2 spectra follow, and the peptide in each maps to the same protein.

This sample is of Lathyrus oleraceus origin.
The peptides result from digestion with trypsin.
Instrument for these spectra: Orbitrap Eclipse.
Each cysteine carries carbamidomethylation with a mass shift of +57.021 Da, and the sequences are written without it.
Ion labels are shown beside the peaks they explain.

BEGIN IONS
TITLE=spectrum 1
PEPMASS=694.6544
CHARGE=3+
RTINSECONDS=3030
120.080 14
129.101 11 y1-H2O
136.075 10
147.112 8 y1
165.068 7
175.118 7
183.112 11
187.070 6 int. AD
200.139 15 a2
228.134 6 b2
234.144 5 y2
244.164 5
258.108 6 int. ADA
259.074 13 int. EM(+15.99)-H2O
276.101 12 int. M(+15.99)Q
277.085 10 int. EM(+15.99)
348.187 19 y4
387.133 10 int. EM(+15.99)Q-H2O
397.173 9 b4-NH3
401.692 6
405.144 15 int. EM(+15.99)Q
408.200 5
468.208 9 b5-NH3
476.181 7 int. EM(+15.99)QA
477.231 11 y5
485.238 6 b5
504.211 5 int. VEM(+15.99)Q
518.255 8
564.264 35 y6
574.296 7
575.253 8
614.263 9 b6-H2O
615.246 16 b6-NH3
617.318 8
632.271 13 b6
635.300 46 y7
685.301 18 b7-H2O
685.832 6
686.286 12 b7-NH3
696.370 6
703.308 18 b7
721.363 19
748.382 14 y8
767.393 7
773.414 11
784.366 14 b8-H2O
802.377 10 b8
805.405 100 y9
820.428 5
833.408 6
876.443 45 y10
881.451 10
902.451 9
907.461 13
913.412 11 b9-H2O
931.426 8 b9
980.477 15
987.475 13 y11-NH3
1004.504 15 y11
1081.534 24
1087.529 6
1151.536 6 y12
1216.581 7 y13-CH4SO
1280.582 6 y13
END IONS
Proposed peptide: QVADAM(+15.99)AVEM(+15.99)QAGLASEGGSK
Est. probability: 99%

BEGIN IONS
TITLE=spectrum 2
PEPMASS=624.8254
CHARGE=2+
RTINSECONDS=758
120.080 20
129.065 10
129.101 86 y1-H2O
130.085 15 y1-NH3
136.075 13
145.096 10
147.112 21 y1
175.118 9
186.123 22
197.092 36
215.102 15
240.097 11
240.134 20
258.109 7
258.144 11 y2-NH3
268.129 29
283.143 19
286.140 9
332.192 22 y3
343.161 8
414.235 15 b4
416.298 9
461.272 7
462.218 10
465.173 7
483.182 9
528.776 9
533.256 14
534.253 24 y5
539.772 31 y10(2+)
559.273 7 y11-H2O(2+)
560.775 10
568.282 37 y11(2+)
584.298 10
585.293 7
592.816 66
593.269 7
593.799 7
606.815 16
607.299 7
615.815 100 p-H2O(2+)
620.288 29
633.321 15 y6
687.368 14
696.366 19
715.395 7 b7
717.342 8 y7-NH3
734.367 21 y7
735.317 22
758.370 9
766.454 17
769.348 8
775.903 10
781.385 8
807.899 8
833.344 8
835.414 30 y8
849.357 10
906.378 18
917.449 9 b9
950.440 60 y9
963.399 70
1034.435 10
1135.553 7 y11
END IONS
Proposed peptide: LGKDTTVSDGQK
Est. probability: 99%

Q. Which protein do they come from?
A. Phosphotransferase (KIW84_046006, A0A9D5AUX6, Pisum sativum).

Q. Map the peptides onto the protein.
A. QVADAMAVEMQAGLASEGGSK (57-77), LGKDTTVSDGQK (421-432).

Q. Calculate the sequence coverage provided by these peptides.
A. The sequence coverage is 33 of 500 residues, equal to 7%.